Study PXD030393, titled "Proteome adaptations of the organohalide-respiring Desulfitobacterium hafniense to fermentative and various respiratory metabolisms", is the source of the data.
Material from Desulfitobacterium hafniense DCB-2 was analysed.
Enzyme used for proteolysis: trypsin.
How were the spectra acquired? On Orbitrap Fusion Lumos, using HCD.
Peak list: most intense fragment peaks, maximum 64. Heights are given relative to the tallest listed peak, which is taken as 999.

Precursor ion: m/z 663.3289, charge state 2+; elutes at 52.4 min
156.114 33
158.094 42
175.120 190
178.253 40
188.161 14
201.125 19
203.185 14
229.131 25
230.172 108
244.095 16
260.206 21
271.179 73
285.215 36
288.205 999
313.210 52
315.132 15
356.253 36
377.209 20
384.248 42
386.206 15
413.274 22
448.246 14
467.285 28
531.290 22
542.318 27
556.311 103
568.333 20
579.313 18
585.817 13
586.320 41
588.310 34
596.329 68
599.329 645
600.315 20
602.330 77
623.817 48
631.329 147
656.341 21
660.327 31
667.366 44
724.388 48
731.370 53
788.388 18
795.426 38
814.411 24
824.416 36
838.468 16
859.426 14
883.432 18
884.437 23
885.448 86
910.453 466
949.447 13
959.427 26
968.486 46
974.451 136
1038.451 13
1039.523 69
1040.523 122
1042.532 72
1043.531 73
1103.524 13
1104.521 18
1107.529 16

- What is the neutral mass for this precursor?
  Result 1324.643 Da; calc: (m/z − 1.00728) × 2.

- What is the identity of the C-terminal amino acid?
  Arginine, written R.

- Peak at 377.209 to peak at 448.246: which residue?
  Taking the difference yields 71.037, in agreement with alanine (A), residue mass 71.037.

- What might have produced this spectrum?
  [+229.1629]-M[+15.9949]AM[+15.9949]EAGADLR - firm, 99%

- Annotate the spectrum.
  m/z 158.094: y1-NH3+
m/z 175.120: y1+
m/z 230.172: cleaved tag
m/z 244.095: internal GAD
m/z 271.179: y2-NH3+
m/z 288.205: y2+
m/z 315.132: internal AGAD
m/z 377.209: b1+
m/z 384.248: b2-CH4SO+
m/z 386.206: y3-NH3+
m/z 448.246: b2+
m/z 531.290: y5+
m/z 602.330: y6+
m/z 631.329: prec-CH4SO++
m/z 660.327: b4-CH4SO+
m/z 731.370: y7+
m/z 788.388: b6-CH4SO+
m/z 814.411: y8-CH4SO+
m/z 859.426: b7-CH4SO+
m/z 885.448: y9-CH4SO+
m/z 949.447: y9+
m/z 974.451: b8-CH4SO+
m/z 1038.451: b8+

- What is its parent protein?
  Fumarate reductase/succinate dehydrogenase flavoprotein domain protein (Dhaf_0777, B8FWV5), residues 286 to 295; it is shared, with other genes numbering 1.

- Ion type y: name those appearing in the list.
  y1, y2, y5, y6, y7 and y9.